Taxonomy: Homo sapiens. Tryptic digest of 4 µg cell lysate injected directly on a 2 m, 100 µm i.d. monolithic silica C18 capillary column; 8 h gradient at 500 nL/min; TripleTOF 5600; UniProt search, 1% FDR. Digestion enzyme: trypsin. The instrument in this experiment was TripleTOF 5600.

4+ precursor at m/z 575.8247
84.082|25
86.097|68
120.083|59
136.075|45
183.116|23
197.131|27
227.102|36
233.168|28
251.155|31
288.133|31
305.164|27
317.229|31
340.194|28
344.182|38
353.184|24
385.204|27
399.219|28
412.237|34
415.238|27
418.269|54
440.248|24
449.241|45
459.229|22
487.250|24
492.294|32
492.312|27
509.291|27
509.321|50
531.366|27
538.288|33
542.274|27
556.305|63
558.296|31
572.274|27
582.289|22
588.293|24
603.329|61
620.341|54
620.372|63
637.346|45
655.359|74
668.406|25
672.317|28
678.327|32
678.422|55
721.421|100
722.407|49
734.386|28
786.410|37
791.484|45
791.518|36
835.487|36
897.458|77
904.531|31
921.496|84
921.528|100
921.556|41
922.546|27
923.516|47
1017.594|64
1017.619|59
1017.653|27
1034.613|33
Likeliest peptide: IHGFTVNQVTSVPELFLTAVK (90%)
Chemical formula: C107H170N26O30
Precursor mass error: +5.2 ppm
Matched intensity: 28%
Bonds covered: 9 of 20
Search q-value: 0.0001
Protein's organism: Homo sapiens
Observed mass: 2299.270 Da
Order not fixed by the main ion series: I1-H2, G3-F4, T5-V6, V9-V12, P13-E14, F16-L17, T18-K21
Interpreted peaks: 84.08: immonium K-NH3 | 86.10: immonium L/I | 120.08: immonium F | 251.16: b2 | 385.20: b7²⁺ | 418.27: y4 | 449.24: b8²⁺ | 637.35: b6-H2O | 655.36: b6 | 678.42: y6 | 791.52: y7 | 897.46: b8 | 923.52: y17²⁺ | 1017.59: y9